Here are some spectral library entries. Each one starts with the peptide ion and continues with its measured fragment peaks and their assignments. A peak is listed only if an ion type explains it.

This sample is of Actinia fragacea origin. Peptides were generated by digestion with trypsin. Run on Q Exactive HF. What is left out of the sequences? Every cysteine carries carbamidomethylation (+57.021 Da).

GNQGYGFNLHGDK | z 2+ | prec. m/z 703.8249
101.07 50 imm. Q
110.07 16 imm. H
129.10 16 y1-18
130.09 10 y1-17
136.08 24 imm. Y
147.11 22 y1
155.04 14 b2-17
172.07 34 b2
262.14 17 y2
283.10 33 b3-17
300.13 14 b3
319.16 46 y3
340.12 29 b4-17
357.15 16 b4
456.22 59 y4
569.30 20 y5
609.29 19 y11-18^2
609.78 35 y11-17^2
683.34 26 y6
830.41 21 y7
887.43 100 y8
1050.50 36 y9
1107.52 77 y10
1218.55 15 y11-17
ID confidence: very strong, 99%